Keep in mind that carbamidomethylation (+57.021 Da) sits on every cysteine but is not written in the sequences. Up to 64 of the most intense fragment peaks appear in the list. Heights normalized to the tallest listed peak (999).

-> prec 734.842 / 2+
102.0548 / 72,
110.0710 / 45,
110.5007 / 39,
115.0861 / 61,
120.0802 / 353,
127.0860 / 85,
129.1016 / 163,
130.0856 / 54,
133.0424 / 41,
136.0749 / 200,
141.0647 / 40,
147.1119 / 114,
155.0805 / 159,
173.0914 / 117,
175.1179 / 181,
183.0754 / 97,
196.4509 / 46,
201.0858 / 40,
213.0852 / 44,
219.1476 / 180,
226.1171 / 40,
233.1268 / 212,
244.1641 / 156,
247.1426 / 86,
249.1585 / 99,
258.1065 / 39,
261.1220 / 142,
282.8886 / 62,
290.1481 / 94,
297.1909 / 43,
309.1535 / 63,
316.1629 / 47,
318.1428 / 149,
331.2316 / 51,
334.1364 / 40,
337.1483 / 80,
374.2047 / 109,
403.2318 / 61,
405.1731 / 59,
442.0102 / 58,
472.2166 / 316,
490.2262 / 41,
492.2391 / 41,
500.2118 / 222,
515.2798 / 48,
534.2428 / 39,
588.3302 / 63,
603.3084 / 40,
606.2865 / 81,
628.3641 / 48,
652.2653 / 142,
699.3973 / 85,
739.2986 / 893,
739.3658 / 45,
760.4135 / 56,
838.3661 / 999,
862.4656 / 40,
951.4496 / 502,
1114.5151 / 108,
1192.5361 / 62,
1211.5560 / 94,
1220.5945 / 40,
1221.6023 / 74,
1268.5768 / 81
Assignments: 175.1179 = y1, 492.2391 = y4, 652.2653 = y5, 739.2986 = y6, 838.3661 = y7, 951.4496 = y8, 1114.5151 = y9, 1211.5560 = y10, 606.2865 = y10^2+, 1268.5768 = y11, 201.0858 = b2, 258.1065 = b3, 183.0754 = b2-H2O, 337.1483 = b4-H2O, 500.2118 = b5-H2O, 102.0548 = a1, 173.0914 = a2, 127.0860 = GP-CO internal, 155.0805 = GP internal, 226.1171 = AGP internal, 233.1268 = PY-CO internal, 261.1220 = PY internal, 318.1428 = GPY internal, 374.2047 = PYL internal, 133.0424 = imm(C(cam)), 136.0749 = imm(Y)
Call: EAGPYLVSCTSER [0.99]
Modifications: only the fixed ones
Calculated mass: 1467.6664 Da
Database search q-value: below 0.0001
Protein's organism: Sparus aurata
Neutral mass: 1467.669 Da

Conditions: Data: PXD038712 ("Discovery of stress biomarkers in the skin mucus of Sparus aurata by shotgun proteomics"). Sample species: Sparus aurata. Sample conditions: material: skin mucus; treatment: repeated net-handling. Digestion enzyme: trypsin. Run on Q Exactive.